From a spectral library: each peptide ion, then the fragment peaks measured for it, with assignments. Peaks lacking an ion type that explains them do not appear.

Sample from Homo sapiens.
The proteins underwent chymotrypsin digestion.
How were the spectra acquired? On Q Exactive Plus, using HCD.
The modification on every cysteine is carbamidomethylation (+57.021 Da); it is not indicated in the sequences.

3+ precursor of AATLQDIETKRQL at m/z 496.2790
101.071 29 imm(Q)
102.055 20 imm(E)
115.087 96 a2
132.102 37 y1
143.081 66 b2
226.118 18 b3-H2O
242.150 22 y2-H2O
244.129 22 b3
323.205 17 y5++
339.199 11 b4-H2O
357.174 14 internal LQD
387.722 10 y6++
416.262 16 y3
444.270 35 y7++
490.274 18 precursor-H2O+++
501.782 29 y8++
544.356 17 y4
556.805 55 y9-H2O++
557.300 100 y9-NH3++
565.811 100 y9++
622.354 71 y10++
645.406 40 y5
664.367 14 y11-NH3++
672.877 79 y11++
678.362 12 b12++
699.394 17 y12-H2O++
708.397 22 y12++
774.443 47 y6
887.532 30 y7
1002.556 48 y8
1130.616 21 y9
Match confidence: 0.99

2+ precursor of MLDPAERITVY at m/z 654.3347
102.056 3 imm(E)
104.053 34 imm(M)
136.076 16 imm(Y)
141.102 3 internal PA-CO
169.097 5 internal PA
173.130 7 internal TV-CO
182.081 31 y1
187.144 6 internal IT-CO
197.129 4 internal IT-H2O
201.123 9 internal TV
215.139 9 internal IT
217.137 87 a2
229.117 4 internal LD
245.132 25 b2
281.150 7 y2
360.159 23 b3
474.761 17 y8++
500.282 4 internal ERIT
505.258 4 b9-H2O++
651.381 6 y5
668.374 9 internal PAERIT
780.426 6 y6
813.390 3 b7
851.463 8 y7
948.515 100 y8
1009.510 3 b9-H2O
1027.524 7 b9
1063.541 36 y9
1126.593 4 b10
1176.628 5 y10
Match confidence: 0.99